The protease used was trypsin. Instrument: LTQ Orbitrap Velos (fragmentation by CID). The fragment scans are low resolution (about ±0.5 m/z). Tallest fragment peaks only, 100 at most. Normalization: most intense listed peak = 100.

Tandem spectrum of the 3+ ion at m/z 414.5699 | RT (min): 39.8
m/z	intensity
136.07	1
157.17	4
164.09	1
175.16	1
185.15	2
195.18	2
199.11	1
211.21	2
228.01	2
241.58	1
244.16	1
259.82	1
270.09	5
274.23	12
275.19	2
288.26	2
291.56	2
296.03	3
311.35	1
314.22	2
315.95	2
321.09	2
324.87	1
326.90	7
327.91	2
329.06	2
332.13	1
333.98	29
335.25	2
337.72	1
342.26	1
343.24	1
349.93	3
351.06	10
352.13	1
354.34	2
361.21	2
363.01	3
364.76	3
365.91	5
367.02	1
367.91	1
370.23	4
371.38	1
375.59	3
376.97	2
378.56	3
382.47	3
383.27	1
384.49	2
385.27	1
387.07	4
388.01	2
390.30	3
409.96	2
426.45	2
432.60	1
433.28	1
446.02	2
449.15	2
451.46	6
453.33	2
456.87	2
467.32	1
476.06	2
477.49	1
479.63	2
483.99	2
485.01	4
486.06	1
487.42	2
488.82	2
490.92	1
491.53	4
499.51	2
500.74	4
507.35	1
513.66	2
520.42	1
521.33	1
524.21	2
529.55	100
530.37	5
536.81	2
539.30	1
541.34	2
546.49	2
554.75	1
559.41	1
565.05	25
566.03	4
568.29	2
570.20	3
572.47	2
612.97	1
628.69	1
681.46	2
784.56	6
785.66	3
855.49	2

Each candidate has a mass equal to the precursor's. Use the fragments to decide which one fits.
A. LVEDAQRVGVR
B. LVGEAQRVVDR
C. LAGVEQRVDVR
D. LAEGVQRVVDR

C
The b and y ions that match come to 7 for A, 6 for B, 11 for C and 9 for D.

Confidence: confident
Identified fragments: y2 at 274.23, y7²⁺ at 451.46, b9²⁺ at 485.01, y8²⁺ at 500.74, y9²⁺ at 529.55, y10²⁺ at 565.05